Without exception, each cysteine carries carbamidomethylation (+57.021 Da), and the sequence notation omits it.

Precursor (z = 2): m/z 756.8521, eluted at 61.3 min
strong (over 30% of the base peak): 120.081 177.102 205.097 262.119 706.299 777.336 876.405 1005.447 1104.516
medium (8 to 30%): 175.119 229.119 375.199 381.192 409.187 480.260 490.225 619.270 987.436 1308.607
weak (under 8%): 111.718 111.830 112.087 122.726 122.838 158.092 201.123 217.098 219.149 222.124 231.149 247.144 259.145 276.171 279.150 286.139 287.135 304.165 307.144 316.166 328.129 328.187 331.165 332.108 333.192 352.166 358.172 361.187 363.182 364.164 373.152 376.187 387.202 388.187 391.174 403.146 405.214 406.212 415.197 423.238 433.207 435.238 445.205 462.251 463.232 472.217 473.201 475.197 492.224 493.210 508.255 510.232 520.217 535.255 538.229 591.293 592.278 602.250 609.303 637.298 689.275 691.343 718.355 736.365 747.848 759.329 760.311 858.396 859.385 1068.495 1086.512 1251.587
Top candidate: GFGFVEVASEDAER
How sure: confident
Also possible: none found
Modified residues: none
Formula: C66H97N17O24
Calculated monoisotopic mass: 1511.6892 Da
Precursor error: +0.3 ppm
Source protein: RNA-binding protein (GQ588_03120, A0A857DFX5)
Location: 45-58
Order not fixed by the main ion series: G1-F2
Annotated peaks: 175.12 is y1 +R; 304.17 is y2 +E; 375.20 is y3 +A; 490.23 is y4 +D; 619.27 is y5 +E; 706.30 is y6 +S; 777.34 is y7 +A; 876.41 is y8 +V; 1005.45 is y9 +E; 1104.52 is y10 +V; 1251.59 is y11 +F; 1308.61 is y12 +G; 205.10 is b2 +GF; 262.12 is b3 +G; 409.19 is b4 +F; 508.26 is b5 +V; 637.30 is b6 +E; 736.37 is b7 +V; 158.09 is y1-NH3; 287.14 is y2-NH3; 358.17 is y3-NH3; 472.22 is y4-H2O; 473.20 is y4-NH3; 689.28 is y6-NH3; 759.33 is y7-H2O; 760.31 is y7-NH3; 858.40 is y8-H2O; 859.39 is y8-NH3; 987.44 is y9-H2O; 1086.51 is y10-H2O; 391.17 is b4-H2O; 718.36 is b7-H2O; 177.10 is a2; 381.19 is a4; 480.26 is a5; 609.30 is a6; 747.85 is prec-H2O²⁺; 201.12 is int VE-CO; 219.15 is int FV-CO; 229.12 is int VE; 247.14 is int FV; 328.19 is int VEV; 332.11 is int SED; 352.17 is int FGF; 376.19 is int FVE; 403.15 is int ASED; 433.21 is int GFVE; 112.09 is Imm-R-NH3; 120.08 is Imm-F

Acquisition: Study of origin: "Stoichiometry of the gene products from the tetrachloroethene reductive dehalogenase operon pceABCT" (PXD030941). Species: Dehalobacter restrictus. Sonication lysis, ultracentrifugation into soluble and membrane fractions, RapiGest, reduction/alkylation, Trypsin/LysC digestion, C18 stage tip; nanoLC C18 150 min gradient on Orbitrap Exploris 480, DDA top10 HCD. Digested with trypsin. The measurements used Orbitrap Exploris 480 as the mass spectrometer and HCD for fragmentation.